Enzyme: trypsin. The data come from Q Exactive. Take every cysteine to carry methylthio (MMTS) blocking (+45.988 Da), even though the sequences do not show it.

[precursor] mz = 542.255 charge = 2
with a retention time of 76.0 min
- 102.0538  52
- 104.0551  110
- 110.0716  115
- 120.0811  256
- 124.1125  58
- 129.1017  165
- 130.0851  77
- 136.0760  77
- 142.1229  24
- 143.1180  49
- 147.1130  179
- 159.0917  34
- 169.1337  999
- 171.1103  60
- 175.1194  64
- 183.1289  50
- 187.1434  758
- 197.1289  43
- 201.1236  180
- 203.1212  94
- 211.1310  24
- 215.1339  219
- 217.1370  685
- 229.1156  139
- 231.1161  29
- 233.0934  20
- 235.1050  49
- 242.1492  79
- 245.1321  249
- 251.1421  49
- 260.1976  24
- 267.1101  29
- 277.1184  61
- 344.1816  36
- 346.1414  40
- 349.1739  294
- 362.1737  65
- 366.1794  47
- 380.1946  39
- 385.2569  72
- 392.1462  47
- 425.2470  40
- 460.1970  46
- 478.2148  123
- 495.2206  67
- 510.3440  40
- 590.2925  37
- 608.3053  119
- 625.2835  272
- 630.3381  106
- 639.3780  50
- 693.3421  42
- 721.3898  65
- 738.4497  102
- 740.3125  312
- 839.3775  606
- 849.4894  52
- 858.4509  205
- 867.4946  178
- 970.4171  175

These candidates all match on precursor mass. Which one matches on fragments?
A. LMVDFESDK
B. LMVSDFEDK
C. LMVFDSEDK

Answer: A, LMVDFESDK. How many b and y ions match? 8 for A, 5 for B and 6 for C.

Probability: 0.99
Identified fragments: y1+ (147.1130), y3+ (349.1739), y4+ (478.2148), y5+ (625.2835), y6+ (740.3125), y7+ (839.3775), y8+ (970.4171), b2+ (245.1321), y1-H2O+ (129.1017), y1-NH3+ (130.0851), a2+ (217.1370), int(MV-CO) (203.1212), int(MV) (231.1161), int(FE) (277.1184), int(MVD) (346.1414), int(VDF) (362.1737), int(DFE) (392.1462), imm. E (102.0538), imm. M (104.0551), imm. F (120.0811)
Another precursor seems to contribute: TLEVEHLLK/2 at m/z 541.32, with y2+ (260.1976), b3+ (344.1816), y4+ (510.3440), y6+ (738.4497), y7+ (867.4946)